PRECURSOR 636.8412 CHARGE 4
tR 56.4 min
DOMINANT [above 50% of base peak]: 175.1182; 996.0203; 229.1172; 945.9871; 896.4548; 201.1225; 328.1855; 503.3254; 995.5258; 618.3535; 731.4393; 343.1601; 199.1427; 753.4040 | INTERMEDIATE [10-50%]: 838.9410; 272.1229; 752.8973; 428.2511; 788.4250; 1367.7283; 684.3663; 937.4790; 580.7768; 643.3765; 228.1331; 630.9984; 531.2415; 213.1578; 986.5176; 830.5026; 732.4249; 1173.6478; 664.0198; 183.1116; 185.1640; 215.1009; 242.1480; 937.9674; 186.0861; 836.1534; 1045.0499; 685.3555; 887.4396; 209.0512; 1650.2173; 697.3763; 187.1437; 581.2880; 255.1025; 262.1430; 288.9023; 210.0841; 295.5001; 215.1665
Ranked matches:
  AGVDLVVVDTAHGHSQQVLDTVKR | almost certain, 99%
PTMs: none
Formula: C109H182N34O36
Calculated mass: 2543.3456 Da
Precursor mass error: -3.9 ppm
Matched intensity: 80%
From protein: Inosine-5'-monophosphate dehydrogenase (guaB, A0A0K2G9X3)
Stretches of unproven order: A1-V3, G13-H14, S15-Q17, T21-K23
Fragment ions:
- 175.1182: y1
- 996.0203: y18++ isotope
- 229.1172: internal-DL
- 945.9871: y17++
- 896.4548: y16++
- 201.1225: internal-TV
- 328.1855: internal-VDL
- 503.3254: y4
- 995.5258: y18++
- 618.3535: y5
- 731.4393: y6
- 343.1601: b4
- 199.1427: internal-VV
- 753.4040: y13++ isotope
- 838.9410: y15++
- 272.1229: internal-GVD
- 752.8973: y13++
- 788.4250: y14++
- 1367.7283: y12
- 684.3663: y12++
- 937.4790: y17-NH3++
- 228.1331: b3
- 630.9984: y17+++
- 213.1578: internal-LV
- 986.5176: y18-H2O++
- 830.5026: y7
- 1173.6478: y10
- 664.0198: y18+++
- 183.1116: internal-TV-H2O
- 185.1640: internal-LV-CO
- 215.1009: internal-VD
- 1045.0499: y19++
- 887.4396: y16-H2O++

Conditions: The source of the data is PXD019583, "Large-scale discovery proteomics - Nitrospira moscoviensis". The sample was prepared from Nitrospira moscoviensis. Soluble proteins: bead/sonication lysis, TCA precipitation, urea, DTT/IAM, trypsin, high pH RP fractionation (8 fractions). Membranes: French press, ultracentrifugation, DDM solubilisation, LysC/trypsin/chymotrypsin digests, Oasis HLB. Nano-LC DDA on Q Exactive Plus, duplicate injections. The sample: run type: fraction series; strain: M-1; genome: NZ_CP011801.1; material: cells; medium: NOB mineral salts medium with nitrite; setting: membrane bioreactor, steady state; extract: soluble protein fraction, high pH reversed-phase fractionated; fraction: high pH fraction 5. Digestion: trypsin.